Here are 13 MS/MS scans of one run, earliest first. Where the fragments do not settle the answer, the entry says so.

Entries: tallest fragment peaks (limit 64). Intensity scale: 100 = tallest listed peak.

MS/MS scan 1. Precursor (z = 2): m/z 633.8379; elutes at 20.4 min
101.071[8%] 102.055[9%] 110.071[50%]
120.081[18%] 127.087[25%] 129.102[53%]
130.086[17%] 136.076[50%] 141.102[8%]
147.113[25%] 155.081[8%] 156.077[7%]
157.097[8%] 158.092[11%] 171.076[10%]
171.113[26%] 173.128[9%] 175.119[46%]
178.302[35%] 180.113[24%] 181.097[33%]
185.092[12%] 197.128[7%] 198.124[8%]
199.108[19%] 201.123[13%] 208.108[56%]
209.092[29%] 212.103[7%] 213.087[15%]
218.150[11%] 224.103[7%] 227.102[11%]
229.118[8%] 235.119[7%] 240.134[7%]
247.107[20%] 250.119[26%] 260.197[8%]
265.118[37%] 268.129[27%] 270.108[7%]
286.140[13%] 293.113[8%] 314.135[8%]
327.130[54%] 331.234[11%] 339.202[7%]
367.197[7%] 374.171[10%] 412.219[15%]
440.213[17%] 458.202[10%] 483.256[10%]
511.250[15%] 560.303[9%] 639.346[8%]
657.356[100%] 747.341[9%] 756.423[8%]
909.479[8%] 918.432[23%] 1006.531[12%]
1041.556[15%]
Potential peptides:
- QPPTSVPGGDLAK | 0.99
PTMs: none
Elemental formula: C55H91N15O19
Source protein: Tubulin alpha chain (O3P69_017423, A0AAW0TYU5)
Protein positions: 385-397
Species: Scylla paramamosain
Specificity: one end was not made by the enzyme
Peak labels: 101.071 a1; 129.102 y1-H2O; 130.086 y1-NH3; 147.113 y1; 198.124 a2; 201.123 y2-NH3; 208.108 b2-H2O; 209.092 b2-NH3; 212.103 int(PGG); 218.150 y2; 268.129 int(PTS-H2O); 286.140 int(PTS); 327.130 int(PGGD); 331.234 y3; 440.213 int(PGGDL); 483.256 a5; 511.250 b5; 560.303 y6; 639.346 y7-H2O; 657.356 y7; 756.423 y8; 918.432 b10-H2O; 1041.556 y11

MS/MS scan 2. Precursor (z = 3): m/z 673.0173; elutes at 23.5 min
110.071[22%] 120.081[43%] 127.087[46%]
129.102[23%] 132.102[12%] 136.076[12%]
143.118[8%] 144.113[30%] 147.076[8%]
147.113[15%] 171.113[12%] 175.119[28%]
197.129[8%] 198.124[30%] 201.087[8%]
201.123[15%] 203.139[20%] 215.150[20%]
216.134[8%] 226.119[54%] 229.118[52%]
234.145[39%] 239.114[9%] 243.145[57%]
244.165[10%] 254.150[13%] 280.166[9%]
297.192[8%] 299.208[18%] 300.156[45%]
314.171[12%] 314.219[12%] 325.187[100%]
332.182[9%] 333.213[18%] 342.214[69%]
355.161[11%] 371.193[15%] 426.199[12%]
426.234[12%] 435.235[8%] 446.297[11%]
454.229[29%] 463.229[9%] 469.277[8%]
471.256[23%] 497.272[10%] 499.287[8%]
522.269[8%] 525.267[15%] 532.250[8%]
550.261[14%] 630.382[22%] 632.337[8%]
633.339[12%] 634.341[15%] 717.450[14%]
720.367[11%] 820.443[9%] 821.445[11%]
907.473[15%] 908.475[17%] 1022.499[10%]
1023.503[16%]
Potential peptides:
- QLTHSLGGGTGSGM[Oxidation]GTLLVSK | 0.90
PTMs: oxidation on M14
Elemental formula: C84H145N25O30S
Specificity: one end was not made by the enzyme
Peak labels: 110.071 H immonium; 129.102 y1-H2O; 147.113 y1; 216.134 y2-H2O; 234.145 y2; 325.187 b3-H2O; 333.213 y3; 446.297 y4; 463.229 b4-NH3; 550.261 b5-NH3; 717.450 y7; 720.367 b7-NH3

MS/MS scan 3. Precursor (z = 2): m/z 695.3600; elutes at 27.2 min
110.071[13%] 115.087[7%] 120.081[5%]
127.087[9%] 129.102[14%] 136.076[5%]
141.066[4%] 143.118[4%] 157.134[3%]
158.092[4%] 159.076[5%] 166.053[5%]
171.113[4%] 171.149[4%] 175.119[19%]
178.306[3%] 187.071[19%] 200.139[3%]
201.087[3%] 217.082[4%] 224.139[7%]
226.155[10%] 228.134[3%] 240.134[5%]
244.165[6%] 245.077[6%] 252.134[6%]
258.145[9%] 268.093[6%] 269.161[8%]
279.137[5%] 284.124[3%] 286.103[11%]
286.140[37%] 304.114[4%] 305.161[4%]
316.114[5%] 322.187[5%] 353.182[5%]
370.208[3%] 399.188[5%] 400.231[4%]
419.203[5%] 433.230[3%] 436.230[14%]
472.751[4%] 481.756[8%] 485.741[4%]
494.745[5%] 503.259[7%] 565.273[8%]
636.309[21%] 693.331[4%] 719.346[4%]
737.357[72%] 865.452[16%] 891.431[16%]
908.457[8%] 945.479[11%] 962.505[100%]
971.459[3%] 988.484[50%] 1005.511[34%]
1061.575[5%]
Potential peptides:
- ADVVPK[Carbamyl]TAENFR | 0.80
Peak labels: 120.081 F immonium; 158.092 y1-NH3; 159.076 a2; 175.119 y1; 187.071 b2; 201.087 int(AE); 258.145 a3; 269.161 int(PK[Carbamyl]); 286.140 b3; 305.161 y2-NH3; 322.187 y2; 370.208 int(PK[Carbamyl]T); 419.203 y3-NH3; 436.230 y3; 494.745 y8-NH3^2; 503.259 y8^2; 565.273 y4; 636.309 y5; 719.346 y6-H2O; 737.357 y6; 891.431 y7-NH3; 908.457 y7; 988.484 y8-NH3; 1005.511 y8

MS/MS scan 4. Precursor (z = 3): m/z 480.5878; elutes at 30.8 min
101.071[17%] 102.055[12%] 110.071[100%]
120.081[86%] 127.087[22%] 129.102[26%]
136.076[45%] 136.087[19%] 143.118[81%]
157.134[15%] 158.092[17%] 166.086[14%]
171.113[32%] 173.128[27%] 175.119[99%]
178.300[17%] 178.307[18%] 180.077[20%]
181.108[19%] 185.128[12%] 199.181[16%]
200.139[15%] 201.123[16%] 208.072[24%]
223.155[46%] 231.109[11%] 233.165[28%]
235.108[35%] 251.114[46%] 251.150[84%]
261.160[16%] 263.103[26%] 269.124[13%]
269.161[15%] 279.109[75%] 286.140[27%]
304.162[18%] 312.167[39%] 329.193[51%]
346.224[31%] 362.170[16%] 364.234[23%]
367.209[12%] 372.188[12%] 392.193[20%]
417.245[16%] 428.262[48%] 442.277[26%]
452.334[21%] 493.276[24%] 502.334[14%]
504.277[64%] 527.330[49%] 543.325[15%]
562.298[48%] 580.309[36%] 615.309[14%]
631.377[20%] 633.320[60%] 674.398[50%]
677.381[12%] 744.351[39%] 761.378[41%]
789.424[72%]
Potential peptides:
- HLLESVQESLER | 0.99
PTMs: none
Elemental formula: C61H102N18O22
Specificity: one end was not made by the enzyme
Peak labels: 101.071 Q immonium; 102.055 E immonium; 110.071 H immonium; 158.092 y1-NH3; 173.128 int(SL-CO); 175.119 y1; 201.123 int(SL); 223.155 a2; 251.150 b2; 304.162 y2; 346.224 b3-H2O; 364.234 b3; 372.188 y6-H2O^2; 417.245 y3; 493.276 b4; 504.277 y4; 562.298 b5-H2O; 580.309 b5; 615.309 y5-H2O; 633.320 y5; 744.351 y6-NH3; 761.378 y6; 789.424 b7-H2O

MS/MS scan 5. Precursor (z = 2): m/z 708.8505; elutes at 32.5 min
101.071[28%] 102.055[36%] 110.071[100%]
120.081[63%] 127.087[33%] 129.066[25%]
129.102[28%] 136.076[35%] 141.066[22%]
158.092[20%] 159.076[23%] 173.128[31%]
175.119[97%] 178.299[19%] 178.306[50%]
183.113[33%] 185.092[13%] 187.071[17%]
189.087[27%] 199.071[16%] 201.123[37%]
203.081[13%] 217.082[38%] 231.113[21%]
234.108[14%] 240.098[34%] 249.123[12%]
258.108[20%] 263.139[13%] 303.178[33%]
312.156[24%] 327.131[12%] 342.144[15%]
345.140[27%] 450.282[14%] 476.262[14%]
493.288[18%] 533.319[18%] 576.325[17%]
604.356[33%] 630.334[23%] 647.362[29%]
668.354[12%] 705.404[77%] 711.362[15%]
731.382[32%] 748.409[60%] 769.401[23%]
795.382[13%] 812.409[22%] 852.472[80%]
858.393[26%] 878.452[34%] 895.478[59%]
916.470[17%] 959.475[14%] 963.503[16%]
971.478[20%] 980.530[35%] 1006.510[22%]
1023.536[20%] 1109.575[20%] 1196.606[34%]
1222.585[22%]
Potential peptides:
- ISEQFTAM[Oxidation]FK[Carbamyl]R | 0.90
PTMs: oxidation on M8 and carbamylation on K10
Elemental formula: C62H97N17O19S
Peak labels: 101.071 Q immonium; 102.055 E immonium; 120.081 F immonium; 158.092 y1-NH3; 173.128 a2; 175.119 y1; 183.113 b2-H2O; 201.123 b2; 312.156 b3-H2O; 327.131 int(SEQ-H2O); 345.140 int(SEQ); 476.262 y3-NH3; 493.288 y3; 576.325 y4-CH4SO; 647.362 y5-CH4SO; 711.362 y5; 748.409 y6-CH4SO; 795.382 y6-NH3; 812.409 y6; 895.478 y7-CH4SO; 959.475 y7; 1023.536 y8-CH4SO

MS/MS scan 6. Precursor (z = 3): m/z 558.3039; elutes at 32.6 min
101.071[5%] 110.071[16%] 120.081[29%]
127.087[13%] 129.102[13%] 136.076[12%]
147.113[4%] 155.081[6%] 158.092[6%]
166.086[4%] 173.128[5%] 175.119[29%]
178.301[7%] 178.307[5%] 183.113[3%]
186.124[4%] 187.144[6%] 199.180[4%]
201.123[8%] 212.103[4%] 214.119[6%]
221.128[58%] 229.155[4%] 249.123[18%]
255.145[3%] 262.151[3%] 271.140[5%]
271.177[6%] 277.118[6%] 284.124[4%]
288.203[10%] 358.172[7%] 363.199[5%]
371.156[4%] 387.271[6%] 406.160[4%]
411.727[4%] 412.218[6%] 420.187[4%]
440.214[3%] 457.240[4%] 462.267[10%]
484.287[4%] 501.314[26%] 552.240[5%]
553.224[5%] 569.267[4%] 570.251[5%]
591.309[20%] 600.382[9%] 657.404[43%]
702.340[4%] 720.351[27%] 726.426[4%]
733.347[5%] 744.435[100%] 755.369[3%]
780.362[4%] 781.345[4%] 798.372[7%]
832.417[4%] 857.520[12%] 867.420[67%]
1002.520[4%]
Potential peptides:
- QATK[Carbamyl]DAGTISGVNVLR | 0.85
PTMs: carbamylation on K4
Elemental formula: C69H121N23O25
Peak labels: 101.071 a1; 158.092 y1-NH3; 175.119 y1; 271.140 int(GVN); 271.177 y2-NH3; 284.124 b3-NH3; 288.203 y2; 358.172 b7^2; 387.271 y3; 484.287 y4-NH3; 501.314 y4; 569.267 b5-H2O; 570.251 b5-NH3; 600.382 y5; 657.404 y6; 726.426 y7-H2O; 744.435 y7; 798.372 b8-H2O; 857.520 y8

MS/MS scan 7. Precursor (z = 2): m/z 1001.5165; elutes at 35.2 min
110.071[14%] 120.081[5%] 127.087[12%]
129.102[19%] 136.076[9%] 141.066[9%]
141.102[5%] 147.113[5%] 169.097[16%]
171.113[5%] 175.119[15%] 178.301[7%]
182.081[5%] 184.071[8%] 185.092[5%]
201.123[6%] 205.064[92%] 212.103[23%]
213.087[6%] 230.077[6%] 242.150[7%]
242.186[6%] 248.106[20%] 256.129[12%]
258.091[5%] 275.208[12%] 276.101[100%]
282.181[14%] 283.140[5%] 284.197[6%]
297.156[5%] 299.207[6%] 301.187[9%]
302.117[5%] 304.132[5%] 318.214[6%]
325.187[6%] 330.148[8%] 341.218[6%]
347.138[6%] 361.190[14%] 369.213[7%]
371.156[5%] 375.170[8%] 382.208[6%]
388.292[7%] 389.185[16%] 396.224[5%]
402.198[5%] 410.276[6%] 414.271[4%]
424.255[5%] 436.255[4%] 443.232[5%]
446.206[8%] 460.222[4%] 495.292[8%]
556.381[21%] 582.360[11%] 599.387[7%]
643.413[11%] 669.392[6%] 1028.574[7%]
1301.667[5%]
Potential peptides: unassigned

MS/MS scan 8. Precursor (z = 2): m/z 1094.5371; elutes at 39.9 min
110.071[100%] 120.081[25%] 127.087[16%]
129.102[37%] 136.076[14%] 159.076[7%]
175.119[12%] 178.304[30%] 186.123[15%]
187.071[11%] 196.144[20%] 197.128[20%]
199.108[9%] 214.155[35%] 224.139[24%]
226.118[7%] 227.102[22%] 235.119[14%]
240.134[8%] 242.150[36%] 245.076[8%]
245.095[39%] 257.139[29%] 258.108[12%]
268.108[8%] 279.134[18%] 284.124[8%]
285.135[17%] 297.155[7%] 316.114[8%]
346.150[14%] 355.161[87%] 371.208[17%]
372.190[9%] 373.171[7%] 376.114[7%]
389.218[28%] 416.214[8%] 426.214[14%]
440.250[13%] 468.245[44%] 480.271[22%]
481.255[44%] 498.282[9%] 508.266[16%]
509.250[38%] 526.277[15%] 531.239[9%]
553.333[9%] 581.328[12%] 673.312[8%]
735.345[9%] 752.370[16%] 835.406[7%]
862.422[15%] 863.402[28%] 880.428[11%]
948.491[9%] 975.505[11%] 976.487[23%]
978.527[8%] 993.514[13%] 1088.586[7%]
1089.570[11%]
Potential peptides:
- QLFHPEQLITGKEDAANNY | 0.90
PTMs: none
Elemental formula: C97H146N26O32
Specificity: one end was not made by the enzyme
Peak labels: 110.071 H immonium; 120.081 F immonium; 136.076 Y immonium; 159.076 int(TG); 186.123 int(GK); 187.071 int(DA); 199.108 int(PE-CO); 214.155 a2; 224.139 b2-H2O; 227.102 int(PE); 235.119 int(HP); 242.150 b2; 245.076 int(ED); 257.139 int(FH-CO); 258.108 int(EQ); 285.135 int(FH); 316.114 int(EDA); 355.161 int(PEQ); 371.208 b3-H2O; 372.190 b3-NH3; 373.171 int(KED); 389.218 b3; 416.214 int(TGKE); 468.245 int(PEQL); 498.282 a4; 508.266 b4-H2O; 509.250 b4-NH3; 526.277 b4; 581.328 int(PEQLI); 735.345 b6-NH3; 752.370 b6; 862.422 b7-H2O; 863.402 b7-NH3; 880.428 b7; 975.505 b8-H2O; 976.487 b8-NH3; 993.514 b8; 1088.586 b9-H2O; 1089.570 b9-NH3

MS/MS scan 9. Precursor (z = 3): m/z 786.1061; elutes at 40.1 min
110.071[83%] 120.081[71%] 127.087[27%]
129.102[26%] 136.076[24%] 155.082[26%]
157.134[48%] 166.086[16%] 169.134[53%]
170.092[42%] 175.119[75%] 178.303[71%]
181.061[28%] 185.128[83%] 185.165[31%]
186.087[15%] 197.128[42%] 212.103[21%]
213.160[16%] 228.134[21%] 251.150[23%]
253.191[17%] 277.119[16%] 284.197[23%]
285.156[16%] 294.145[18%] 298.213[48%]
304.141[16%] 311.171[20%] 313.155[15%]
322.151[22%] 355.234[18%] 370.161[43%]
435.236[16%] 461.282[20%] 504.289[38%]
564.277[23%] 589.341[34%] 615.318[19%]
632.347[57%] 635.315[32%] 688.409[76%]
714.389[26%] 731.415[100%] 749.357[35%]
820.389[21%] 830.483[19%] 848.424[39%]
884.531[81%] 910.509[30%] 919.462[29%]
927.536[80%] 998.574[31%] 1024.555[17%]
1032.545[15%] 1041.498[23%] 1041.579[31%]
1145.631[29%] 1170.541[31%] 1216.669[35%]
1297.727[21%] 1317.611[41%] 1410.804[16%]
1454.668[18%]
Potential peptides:
- LAIVANPSHLEAVNPVVQGK[Carbamyl]TR | 0.90
PTMs: carbamylation on K20
Elemental formula: C103H174N32O31
Source protein: 2-oxoglutarate dehydrogenase, mitochondrial (O3P69_000035, A0AAW0UVD4)
Protein positions: 369-390
Species: Scylla paramamosain
Peak labels: 110.071 H immonium; 157.134 a2; 175.119 y1; 185.128 b2; 284.197 int(AIV); 285.156 int(VAN); 298.213 b3; 304.141 int(PSH-H2O); 311.171 int(VNP); 322.151 int(PSH); 355.234 int(AIVA); 435.236 int(PSHL); 504.289 y4; 564.277 int(PSHLE); 615.318 y5-NH3; 632.347 y5; 635.315 int(PSHLEA); 714.389 y6-NH3; 731.415 y6; 830.483 y7; 910.509 y8-NH3; 927.536 y8; 998.574 b10-H2O; 1024.555 y9-NH3; 1041.579 y9; 1145.631 b11; 1216.669 b12; 1297.727 b13-H2O

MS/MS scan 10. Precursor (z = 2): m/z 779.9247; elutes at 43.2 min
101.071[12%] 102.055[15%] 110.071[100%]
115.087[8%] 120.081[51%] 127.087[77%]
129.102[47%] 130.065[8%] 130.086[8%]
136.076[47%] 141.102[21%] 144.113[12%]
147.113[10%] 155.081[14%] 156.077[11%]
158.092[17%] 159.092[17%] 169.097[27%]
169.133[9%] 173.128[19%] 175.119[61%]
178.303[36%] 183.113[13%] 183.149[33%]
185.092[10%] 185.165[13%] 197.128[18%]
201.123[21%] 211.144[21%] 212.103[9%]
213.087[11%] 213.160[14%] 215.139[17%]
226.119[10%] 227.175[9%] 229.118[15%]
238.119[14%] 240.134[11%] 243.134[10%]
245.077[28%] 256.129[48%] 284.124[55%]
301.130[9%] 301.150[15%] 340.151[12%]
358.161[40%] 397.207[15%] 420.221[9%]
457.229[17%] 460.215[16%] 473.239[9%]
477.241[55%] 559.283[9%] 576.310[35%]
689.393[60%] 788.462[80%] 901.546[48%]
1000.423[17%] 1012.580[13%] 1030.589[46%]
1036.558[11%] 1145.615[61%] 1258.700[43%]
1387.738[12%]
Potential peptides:
- [Carbamyl]-KEIDEIVLVGGSTR | 0.75
- K[Carbamyl]EIDEIVLVGGSTR | 0.10
Source protein: Uncharacterized protein (O3P69_017992, A0AAW0TKQ4)
Protein positions: 395-408
Species: Scylla paramamosain
Peak labels for the first candidate: 102.055 E immonium; 144.113 a1; 158.092 y1-NH3; 175.119 y1; 185.165 int(IV-CO); 201.123 int(ID-CO); 213.160 int(IV); 215.139 int(EI-CO); 229.118 int(ID); 243.134 int(EI); 245.077 int(DE); 284.124 b2-NH3; 301.150 b2; 340.151 int(EID-H2O); 358.161 int(EID); 397.207 b3-NH3; 420.221 y4; 457.229 int(DEIV); 460.215 y5-NH3; 477.241 y5; 559.283 y6-NH3; 576.310 y6; 689.393 y7; 788.462 y8; 901.546 y9; 1012.580 y10-H2O; 1030.589 y10; 1145.615 y11; 1258.700 y12; 1387.738 y13

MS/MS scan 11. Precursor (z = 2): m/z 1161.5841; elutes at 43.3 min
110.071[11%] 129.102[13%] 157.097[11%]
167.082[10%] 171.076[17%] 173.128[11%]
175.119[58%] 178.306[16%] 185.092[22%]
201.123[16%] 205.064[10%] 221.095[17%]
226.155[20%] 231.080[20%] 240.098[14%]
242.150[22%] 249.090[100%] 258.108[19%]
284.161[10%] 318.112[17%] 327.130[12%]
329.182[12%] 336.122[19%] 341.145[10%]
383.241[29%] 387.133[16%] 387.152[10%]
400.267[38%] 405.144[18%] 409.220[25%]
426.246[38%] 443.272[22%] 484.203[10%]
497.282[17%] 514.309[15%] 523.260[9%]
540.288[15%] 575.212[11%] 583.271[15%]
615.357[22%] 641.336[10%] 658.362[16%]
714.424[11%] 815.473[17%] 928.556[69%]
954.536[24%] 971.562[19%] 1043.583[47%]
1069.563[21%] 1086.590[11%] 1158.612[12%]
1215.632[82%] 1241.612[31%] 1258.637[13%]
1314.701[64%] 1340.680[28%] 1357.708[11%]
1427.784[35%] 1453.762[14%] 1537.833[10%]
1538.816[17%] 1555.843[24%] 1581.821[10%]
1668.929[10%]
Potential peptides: unidentified

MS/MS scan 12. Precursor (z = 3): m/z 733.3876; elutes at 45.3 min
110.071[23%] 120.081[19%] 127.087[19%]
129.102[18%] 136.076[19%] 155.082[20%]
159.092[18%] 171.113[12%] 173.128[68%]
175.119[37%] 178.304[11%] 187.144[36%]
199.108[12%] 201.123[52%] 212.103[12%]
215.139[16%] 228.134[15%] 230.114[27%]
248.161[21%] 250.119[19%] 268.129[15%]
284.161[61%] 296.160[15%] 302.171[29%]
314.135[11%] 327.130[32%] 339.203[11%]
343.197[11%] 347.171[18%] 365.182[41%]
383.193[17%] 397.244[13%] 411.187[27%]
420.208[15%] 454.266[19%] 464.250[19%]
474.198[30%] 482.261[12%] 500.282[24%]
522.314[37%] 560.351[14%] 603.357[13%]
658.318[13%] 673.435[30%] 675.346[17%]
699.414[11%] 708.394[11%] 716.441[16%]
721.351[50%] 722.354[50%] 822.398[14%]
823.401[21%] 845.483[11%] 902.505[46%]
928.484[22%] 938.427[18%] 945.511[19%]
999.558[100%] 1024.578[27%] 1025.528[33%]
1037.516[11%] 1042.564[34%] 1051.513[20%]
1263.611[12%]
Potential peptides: no reliable match

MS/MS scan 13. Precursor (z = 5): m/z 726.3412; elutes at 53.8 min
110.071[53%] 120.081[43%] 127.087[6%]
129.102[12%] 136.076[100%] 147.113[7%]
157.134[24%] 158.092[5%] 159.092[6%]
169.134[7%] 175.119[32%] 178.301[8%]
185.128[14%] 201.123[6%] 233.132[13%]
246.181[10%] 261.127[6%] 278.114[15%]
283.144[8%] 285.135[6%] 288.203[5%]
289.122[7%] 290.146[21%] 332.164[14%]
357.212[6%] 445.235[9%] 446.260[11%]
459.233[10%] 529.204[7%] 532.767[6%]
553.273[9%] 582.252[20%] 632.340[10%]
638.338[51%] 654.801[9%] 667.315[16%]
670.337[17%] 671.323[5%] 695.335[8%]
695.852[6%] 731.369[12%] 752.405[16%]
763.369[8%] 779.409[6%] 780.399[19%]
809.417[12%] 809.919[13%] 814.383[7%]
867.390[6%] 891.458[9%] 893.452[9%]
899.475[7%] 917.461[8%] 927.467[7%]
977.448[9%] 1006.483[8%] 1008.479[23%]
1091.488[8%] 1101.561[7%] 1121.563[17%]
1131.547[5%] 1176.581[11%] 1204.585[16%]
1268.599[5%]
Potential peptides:
- GGYFPSRPDNIHFEDVDGVADIRDM[Oxidation]LLYEDR | 0.90
PTMs: oxidation on M25
Elemental formula: C159H235N43O53S
Source protein: Tyrosinase copper-binding domain-containing protein (O3P69_015327, A0AAW0T520)
Protein positions: 282-312
Species: Scylla paramamosain
Specificity: one end was not made by the enzyme
Peak labels: 110.071 H immonium; 120.081 F immonium; 136.076 Y immonium; 158.092 y1-NH3; 175.119 y1; 233.132 int(M[Oxidation]L-CO); 261.127 int(M[Oxidation]L); 278.114 b3; 285.135 int(HF); 290.146 y2; 529.204 int(HFED); 553.273 int(PSRPD); 582.252 y4; 638.338 y10-CH4SO^2; 667.315 int(PSRPDN); 670.337 y10^2; 671.323 b12^2; 695.335 y5; 731.369 y12-CH4SO^2; 763.369 y12^2; 891.458 y7-CH4SO; 977.448 b9; 1006.483 y8-CH4SO; 1091.488 b10; 1176.581 a11; 1204.585 b11

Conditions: The specimen is from Scylla paramamosain. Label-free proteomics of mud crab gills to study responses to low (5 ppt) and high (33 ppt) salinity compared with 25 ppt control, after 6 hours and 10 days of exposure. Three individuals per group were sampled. The digestion used trypsin. Tandem mass spectra were obtained on Orbitrap Fusion Lumos by means of HCD fragmentation.